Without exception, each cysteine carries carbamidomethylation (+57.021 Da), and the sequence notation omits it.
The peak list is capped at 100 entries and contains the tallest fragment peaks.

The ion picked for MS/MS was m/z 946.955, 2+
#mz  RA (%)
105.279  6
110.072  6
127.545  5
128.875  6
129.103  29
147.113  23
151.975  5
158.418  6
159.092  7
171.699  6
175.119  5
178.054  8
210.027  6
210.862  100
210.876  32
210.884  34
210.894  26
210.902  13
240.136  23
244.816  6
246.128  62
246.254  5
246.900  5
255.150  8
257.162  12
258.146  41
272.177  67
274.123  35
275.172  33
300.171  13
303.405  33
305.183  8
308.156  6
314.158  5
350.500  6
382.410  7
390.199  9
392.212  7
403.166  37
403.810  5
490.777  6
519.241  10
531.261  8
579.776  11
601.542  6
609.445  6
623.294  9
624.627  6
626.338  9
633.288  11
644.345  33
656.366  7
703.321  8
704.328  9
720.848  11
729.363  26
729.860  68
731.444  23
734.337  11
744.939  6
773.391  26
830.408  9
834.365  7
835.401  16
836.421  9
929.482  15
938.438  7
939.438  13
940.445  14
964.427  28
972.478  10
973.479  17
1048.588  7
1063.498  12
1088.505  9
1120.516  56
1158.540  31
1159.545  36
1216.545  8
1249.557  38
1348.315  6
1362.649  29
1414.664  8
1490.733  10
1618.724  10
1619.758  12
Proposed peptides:
  CIEKLEGVETTNEDQK - very strong, 99%
Modified residues: only the fixed ones
Formula: C77H129N21O32S
Matched intensity: 42%
Bond coverage: 13 of 15
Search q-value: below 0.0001
Organism: Drosophila melanogaster
What each peak is: {"y1 +K": 147.113, "y2 +Q": 275.172, "y3 +D": 390.199, "y4 +E": 519.241, "y5 +N": 633.288, "y6 +T": 734.337, "y8 +ET": 964.427, "y9 +V": 1063.498, "y10 +G": 1120.516, "y11 +E": 1249.557, "y12 +L": 1362.649, "y13 +K": 1490.733, "y14 +E": 1619.758, "b2 +CI": 274.123, "b3 +E": 403.166, "b4 +K": 531.261, "b5 +L": 644.345, "b6 +E": 773.391, "b7 +G": 830.408, "b8 +V": 929.482, "b14": 1618.724, "y1-H2O": 129.103, "y2-H2O": 257.162, "y2-NH3": 258.146, "b5-H2O": 626.338, "a2": 246.128, "precursor-NH3++": 938.438}

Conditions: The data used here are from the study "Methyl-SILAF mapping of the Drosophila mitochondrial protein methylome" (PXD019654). The sample originates from Drosophila melanogaster. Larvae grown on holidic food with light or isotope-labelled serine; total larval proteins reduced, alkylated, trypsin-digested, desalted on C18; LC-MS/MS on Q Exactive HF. Protease used: trypsin. Precursors were fragmented using HCD.